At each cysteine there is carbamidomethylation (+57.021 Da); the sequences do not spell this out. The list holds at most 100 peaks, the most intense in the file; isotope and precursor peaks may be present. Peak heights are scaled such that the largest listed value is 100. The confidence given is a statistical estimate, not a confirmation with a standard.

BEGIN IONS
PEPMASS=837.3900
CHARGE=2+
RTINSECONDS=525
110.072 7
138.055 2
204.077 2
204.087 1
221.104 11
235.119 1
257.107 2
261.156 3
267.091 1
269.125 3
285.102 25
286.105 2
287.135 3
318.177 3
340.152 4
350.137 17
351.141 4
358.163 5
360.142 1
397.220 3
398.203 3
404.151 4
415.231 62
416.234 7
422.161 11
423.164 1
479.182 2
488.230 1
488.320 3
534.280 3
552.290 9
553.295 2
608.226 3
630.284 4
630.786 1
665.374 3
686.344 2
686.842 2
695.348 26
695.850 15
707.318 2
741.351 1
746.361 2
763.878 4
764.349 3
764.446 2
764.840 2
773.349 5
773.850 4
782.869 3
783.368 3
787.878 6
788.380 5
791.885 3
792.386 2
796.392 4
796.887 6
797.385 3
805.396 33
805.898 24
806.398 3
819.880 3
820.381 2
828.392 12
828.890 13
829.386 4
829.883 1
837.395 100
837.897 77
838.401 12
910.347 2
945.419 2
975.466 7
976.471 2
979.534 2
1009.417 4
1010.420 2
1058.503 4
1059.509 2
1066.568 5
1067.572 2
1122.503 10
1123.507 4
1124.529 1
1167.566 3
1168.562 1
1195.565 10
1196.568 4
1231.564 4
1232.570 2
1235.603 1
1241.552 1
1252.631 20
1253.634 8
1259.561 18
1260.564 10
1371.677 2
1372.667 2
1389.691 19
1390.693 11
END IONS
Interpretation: M[+15.9949]HHGESSQVLHPGNK
Posterior probability: 0.90
Mods: oxidation on M1 | Error: -5.1 ppm | Cleavages seen: 13 of 14 | Protein: Alpha-1B-glycoprotein (A1BG, P04217) | Position in protein: 213-227 | Protein's organism: Homo sapiens | Measured neutral mass: 1672.765 Da | Residues whose order the peaks leave open: S7-Q8
Fragment annotation: H immonium (110.072), b2-CH4SO (221.104), internal HP (235.119), a2 (257.107), y2 (261.156), b2-H2O (267.091), internal PGN (269.125), b2 (285.102), b2 isotope (286.105), y3 (318.177), b3-CH4SO (358.163), y4-H2O (397.220), y4-NH3 (398.203), b3-H2O (404.151), y4 (415.231), y4 isotope (416.234), b3 (422.161), b3 isotope (423.164), b4 (479.182), y5 (552.290), y5 isotope (553.295), b5 (608.226), b11 2+ (630.284), b11 2+ isotope (630.786), y6 (665.374), y13-H2O 2+ (686.344), y13-NH3 2+ (686.842), y13 2+ (695.348), y13 2+ isotope (695.850), b13 2+ (707.318), y14 2+ (763.878), b14 2+ (764.349), y7 (764.446), p-CH4SO 2+ (805.396), p-CH4SO 2+ isotope (805.898), p-CH4SO 2+ 2nd isotope (806.398), p-H2O 2+ (828.392), p-NH3 2+ (828.890), p-NH3 2+ isotope (829.386), p-NH3 2+ 2nd isotope (829.883), p 2+ (837.395), p 2+ isotope (837.897), p 2+ 2nd isotope (838.401), b8 (910.347), b9-CH4SO (945.419), y9 (979.534), b9 (1009.417), b9 isotope (1010.420), b10-CH4SO (1058.503), b10-CH4SO isotope (1059.509), y10 (1066.568), y10 isotope (1067.572), b10 (1122.503), b10 isotope (1123.507), b11-CH4SO (1195.565), b11-CH4SO isotope (1196.568), a11 (1231.564), a11 isotope (1232.570), y12-NH3 (1235.603), b11-H2O (1241.552), y12 (1252.631), y12 isotope (1253.634), b11 (1259.561), b11 isotope (1260.564), y13-H2O (1371.677), y13-NH3 (1372.667), y13 (1389.691), y13 isotope (1390.693)

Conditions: Biological source: Homo sapiens. Experimental condition: material: blood plasma. Fragmentation | HCD.